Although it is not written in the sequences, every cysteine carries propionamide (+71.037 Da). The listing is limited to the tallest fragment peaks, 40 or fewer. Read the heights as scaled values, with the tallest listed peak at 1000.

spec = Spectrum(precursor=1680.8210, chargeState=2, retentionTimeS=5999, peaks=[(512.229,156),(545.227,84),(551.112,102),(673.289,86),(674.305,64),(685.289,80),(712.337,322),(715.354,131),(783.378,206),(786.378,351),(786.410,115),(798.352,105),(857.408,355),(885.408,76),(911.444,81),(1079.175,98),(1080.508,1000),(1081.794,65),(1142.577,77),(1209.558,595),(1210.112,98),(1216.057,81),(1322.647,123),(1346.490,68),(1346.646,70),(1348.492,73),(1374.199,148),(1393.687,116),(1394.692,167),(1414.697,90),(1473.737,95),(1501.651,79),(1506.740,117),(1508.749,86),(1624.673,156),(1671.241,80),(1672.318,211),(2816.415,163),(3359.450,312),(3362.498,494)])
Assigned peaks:
512.229: y3 +YCR
712.337: y5 +SI
783.378: y6 +A
1080.508: y9 +PEA
1209.558: y10 +E
1322.647: y11 +L
1393.687: y12 +A
1506.740: y13 +I
2816.415: y26
545.227: b5
673.289: b7 +AG
786.378: b8 +L
857.408: b9 +A
1672.318: parent-NH3^2
1394.692: y12+i
Proposed peptide: (-17.03)-QAAYQAGLASPENSEQLIIALEPEAASIYCR - 90%
Formula: C147H230N38O50S; Error: -2.1 ppm; Intensity explained: 58%; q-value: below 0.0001; Order not fixed by the main ion series: Q1-Q5, A6-G7, S10-I18, P23-A25, S27-I28, Y29-R31

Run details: The sample originates from Homo sapiens. Experimental condition: material: cerebral cortex; clinical group: chronic traumatic encephalopathy; extract: sarkosyl-insoluble fraction. Peptides were generated by digestion with trypsin. The data come from timsTOF Pro.